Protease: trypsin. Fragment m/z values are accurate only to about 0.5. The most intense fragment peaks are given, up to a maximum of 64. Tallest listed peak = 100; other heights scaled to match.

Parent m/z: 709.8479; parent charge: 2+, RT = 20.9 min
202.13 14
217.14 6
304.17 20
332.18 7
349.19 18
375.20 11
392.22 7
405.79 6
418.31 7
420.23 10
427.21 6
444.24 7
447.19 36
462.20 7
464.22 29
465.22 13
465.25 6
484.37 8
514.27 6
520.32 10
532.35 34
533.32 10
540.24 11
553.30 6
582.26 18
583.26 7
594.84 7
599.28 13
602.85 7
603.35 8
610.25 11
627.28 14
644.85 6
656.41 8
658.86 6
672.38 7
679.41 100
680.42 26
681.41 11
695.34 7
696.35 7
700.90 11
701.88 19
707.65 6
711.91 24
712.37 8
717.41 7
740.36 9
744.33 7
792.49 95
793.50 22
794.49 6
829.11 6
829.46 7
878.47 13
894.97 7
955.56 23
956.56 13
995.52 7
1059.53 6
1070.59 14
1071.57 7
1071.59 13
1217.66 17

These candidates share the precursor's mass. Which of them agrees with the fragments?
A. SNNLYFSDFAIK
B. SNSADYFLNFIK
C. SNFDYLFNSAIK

C, which is SNFDYLFNSAIK. Matched b and y fragment ions: 3 for A, 3 for B and 12 for C.

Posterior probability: 99%
Fragment annotation:
679.41 → y6
792.49 → y7
447.19 → b4-NH3
532.35 → y5
464.22 → b4
680.42 → y6+i
955.56 → y8
793.50 → y7+i
349.19 → b3
1217.66 → y10
202.13 → b2
1070.59 → y9
627.28 → b5
599.28 → a5
956.56 → y8+i
610.25 → b5-NH3
700.90 → precursor-H2O^2
533.32 → y5+i
740.36 → b6
712.37 → a6
418.31 → y4
332.18 → b3-NH3
514.27 → y5-H2O